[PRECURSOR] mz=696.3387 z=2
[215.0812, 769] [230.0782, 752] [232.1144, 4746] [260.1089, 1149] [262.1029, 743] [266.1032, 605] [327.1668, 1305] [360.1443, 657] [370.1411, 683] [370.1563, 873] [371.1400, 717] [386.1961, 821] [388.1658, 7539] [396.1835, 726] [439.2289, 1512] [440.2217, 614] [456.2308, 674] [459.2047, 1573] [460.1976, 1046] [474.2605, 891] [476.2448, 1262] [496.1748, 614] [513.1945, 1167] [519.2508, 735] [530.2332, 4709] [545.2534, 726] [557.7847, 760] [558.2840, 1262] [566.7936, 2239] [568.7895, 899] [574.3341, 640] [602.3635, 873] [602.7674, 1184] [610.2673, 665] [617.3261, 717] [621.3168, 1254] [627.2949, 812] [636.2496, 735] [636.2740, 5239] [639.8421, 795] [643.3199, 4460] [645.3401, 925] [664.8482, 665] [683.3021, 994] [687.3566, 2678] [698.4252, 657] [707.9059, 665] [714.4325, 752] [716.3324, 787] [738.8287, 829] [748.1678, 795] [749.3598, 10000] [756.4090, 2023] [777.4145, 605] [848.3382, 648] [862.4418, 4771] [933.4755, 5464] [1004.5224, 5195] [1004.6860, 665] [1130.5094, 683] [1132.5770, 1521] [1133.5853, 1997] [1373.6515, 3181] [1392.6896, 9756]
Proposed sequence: C(cam)VQAAILC(cam)VDSR - confident
Modifications: carbamidomethylation on C1 and carbamidomethylation on C8; Chemical formula: C56H98N18O19S2; Calculated monoisotopic mass: 1390.6697 Da; Precursor mass error: -4.9 ppm; Explained intensity: 59%; Order not fixed by the main ion series: C1-V2, V9-R12
Peak identities: [(232.1144, "a2"), (260.1089, "b2"), (360.1443, "y3-17"), (370.1563, "b3-18"), (371.1400, "b3-17"), (388.1658, "b3"), (459.2047, "b4"), (476.2448, "y4"), (530.2332, "b5"), (557.7847, "y10-18^2+"), (558.2840, "y10-17^2+"), (566.7936, "y10^2+"), (636.2740, "y5"), (643.3199, "b6"), (749.3598, "y6"), (756.4090, "b7"), (862.4418, "y7"), (933.4755, "y8"), (1004.5224, "y9"), (1132.5770, "y10"), (1133.5853, "y10 13C")]

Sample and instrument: The sample was prepared from Akkermansia muciniphila ATCC BAA-835. Experimental condition: strain: ATCC BAA-835; treatment: monoculture; medium: BHI base medium; material: cell pellet; time: 24 h. Protease for the digest: trypsin. MS/MS acquired on timsTOF Pro.